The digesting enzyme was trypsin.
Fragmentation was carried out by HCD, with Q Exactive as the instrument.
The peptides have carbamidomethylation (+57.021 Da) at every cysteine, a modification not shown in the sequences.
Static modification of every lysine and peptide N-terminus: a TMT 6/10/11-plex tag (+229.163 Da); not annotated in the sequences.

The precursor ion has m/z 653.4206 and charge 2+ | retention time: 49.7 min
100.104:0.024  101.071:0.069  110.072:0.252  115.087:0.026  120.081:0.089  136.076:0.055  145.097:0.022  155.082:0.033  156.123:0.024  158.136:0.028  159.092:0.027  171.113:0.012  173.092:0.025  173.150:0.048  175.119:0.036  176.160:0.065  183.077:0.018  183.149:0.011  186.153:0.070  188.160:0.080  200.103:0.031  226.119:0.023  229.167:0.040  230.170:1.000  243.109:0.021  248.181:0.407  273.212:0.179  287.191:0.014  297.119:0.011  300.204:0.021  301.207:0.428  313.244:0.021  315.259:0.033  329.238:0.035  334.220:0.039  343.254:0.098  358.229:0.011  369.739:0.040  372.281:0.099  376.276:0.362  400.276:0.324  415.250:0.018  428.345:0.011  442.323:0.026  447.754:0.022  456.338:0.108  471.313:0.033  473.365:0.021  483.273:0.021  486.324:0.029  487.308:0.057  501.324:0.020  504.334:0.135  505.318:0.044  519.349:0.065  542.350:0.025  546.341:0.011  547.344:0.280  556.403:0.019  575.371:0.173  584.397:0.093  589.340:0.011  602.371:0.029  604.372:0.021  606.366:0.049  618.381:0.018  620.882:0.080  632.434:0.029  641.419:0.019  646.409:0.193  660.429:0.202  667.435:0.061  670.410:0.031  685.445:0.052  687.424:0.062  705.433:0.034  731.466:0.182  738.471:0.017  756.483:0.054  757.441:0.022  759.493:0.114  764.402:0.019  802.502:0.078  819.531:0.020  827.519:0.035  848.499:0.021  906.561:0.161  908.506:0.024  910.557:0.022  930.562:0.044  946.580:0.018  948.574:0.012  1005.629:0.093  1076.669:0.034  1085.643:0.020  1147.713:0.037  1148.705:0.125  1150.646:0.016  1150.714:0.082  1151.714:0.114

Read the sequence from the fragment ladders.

Neutral precursor mass: 1304.827 Da, from m/z 653.4206 at charge 2+.

From the C-terminus, the y series, with water plus one proton (19.018) as its origin:
y1 376.276: +357.258 = K(+229.16)
y2 504.334: +128.058 = Q
y3 575.371: +71.037 = A
y4 646.409: +71.038 = A
y5 759.493: +113.084 = L/I
y6 906.561: +147.068 = F
y7 1005.629: +99.068 = V
Step from the last y ion to MH+: 300.20 = A with the terminal +229.16

b ions read from the N-terminal end; the starting point is a proton (1.007):
b1 301.207: +300.200 = A with the terminal +229.16
b2 400.276: +99.069 = V
b3 547.344: +147.068 = F
b4 660.429: +113.085 = L/I
b5 731.466: +71.037 = A
b6 802.502: +71.036 = A
b7 930.562: +128.060 = Q
Gap between the last b ion and the whole peptide (MH+, less water): 357.26 = K(+229.16)

The matched sequence, AVFLAAQK, has a theoretical mass of 1304.822 Da. Note that the steps do not separate L from I.

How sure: very strong
Assigned peaks: 376.276 is y1, 504.334 is y2, 575.371 is y3, 646.409 is y4, 759.493 is y5, 906.561 is y6, 1005.629 is y7, 301.207 is b1, 400.276 is b2, 547.344 is b3, 660.429 is b4, 731.466 is b5, 802.502 is b6, 930.562 is b7, 486.324 is y2-18, 487.308 is y2-17, 273.212 is a1, 372.281 is a2, 519.349 is a3, 632.434 is a4, 200.103 is internal AQ, 101.071 is immonium Q, 120.081 is immonium F, 230.170 is tag ion